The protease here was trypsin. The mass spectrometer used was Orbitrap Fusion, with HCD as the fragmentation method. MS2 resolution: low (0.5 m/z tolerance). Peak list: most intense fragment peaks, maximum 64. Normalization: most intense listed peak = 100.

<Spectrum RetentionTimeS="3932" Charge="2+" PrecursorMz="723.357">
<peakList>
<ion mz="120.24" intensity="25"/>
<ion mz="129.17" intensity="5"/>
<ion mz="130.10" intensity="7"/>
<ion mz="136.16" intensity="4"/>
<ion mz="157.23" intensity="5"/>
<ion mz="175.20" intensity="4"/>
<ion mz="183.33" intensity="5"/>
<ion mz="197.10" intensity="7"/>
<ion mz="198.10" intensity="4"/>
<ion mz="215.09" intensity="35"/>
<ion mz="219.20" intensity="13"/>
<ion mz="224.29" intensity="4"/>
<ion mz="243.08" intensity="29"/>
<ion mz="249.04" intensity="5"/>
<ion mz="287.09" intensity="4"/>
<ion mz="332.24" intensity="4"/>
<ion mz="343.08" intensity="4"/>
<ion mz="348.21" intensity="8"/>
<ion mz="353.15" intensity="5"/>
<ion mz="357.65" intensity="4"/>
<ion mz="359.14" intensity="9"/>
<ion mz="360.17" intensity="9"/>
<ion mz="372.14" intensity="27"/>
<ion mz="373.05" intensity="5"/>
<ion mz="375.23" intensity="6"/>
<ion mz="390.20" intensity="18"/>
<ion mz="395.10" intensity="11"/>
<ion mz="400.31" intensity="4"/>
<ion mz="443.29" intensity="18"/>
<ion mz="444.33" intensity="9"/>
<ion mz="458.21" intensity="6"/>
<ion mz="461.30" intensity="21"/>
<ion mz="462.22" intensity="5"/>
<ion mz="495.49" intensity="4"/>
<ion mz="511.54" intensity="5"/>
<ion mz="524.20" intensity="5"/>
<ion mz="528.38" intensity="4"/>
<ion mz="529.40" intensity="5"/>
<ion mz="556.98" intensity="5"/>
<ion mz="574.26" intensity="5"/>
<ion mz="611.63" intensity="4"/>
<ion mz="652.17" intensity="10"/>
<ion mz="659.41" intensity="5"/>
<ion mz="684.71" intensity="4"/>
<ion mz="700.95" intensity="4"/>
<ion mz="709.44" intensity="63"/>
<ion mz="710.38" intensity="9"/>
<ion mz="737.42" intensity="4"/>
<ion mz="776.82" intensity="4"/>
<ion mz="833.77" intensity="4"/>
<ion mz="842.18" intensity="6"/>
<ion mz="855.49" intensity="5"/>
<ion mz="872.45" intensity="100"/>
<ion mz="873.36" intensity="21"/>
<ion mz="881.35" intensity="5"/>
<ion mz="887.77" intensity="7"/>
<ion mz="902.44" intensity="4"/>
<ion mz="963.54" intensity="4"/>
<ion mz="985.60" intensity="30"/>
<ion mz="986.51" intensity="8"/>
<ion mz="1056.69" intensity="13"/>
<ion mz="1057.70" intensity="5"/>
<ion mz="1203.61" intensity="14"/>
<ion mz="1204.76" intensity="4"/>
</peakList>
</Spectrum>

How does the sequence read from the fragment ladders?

Charge 2+ and m/z 723.357 put the neutral mass of the precursor at 1444.699 Da.

y series, C-terminal residue first, counted from water plus a proton (19.018):
y1 175.20: +156.18 = R
y3 395.10: +219.90 = possibly G + Y (order not shown)
y4 524.20: +129.10 = E
y5 652.17: +127.97 = K/Q
y6 709.44: +57.27 = G
y7 872.45: +163.01 = Y
y8 985.60: +113.15 = L/I
y9 1056.69: +71.09 = A
y10 1203.61: +146.92 = F
Intact peptide (MH+) less the final y ion: 242.10 = possibly E + L/I, or K/Q + N (order not shown)

For the b series, read from the N-terminus and start from a proton (1.007):
b2 243.08: +242.07 = possibly E + L/I, or K/Q + N (order not shown)
b3 390.20: +147.12 = F
b4 461.30: +71.10 = A
b5 574.26: +112.96 = L/I
b6 737.42: +163.16 = Y

From these steps alone: [242.07 Da]FALYG(K/Q)E[219.90 Da]R. L stands for leucine or isoleucine, which have the same mass.

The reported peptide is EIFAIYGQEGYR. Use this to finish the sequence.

- EI: calculated 242.127, observed 242.07
- GY: calculated 220.085, observed 219.90
Its calculated mass is 1444.699 Da, and the precursor gives 1444.699.

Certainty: 0.99
Labelled peaks:
120.24 → immonium F
136.16 → immonium Y
157.23 → y1-H2O
175.20 → y1
215.09 → a2
243.08 → b2
372.14 → b3-H2O
373.05 → b3-H2O isotope
390.20 → b3
395.10 → y3
443.29 → b4-H2O
461.30 → b4
462.22 → b4 isotope
524.20 → y4
574.26 → b5
652.17 → y5
709.44 → y6
710.38 → y6 isotope
737.42 → b6
855.49 → y7-NH3
872.45 → y7
873.36 → y7 isotope
985.60 → y8
986.51 → y8 isotope
1056.69 → y9
1057.70 → y9 isotope
1203.61 → y10
1204.76 → y10 isotope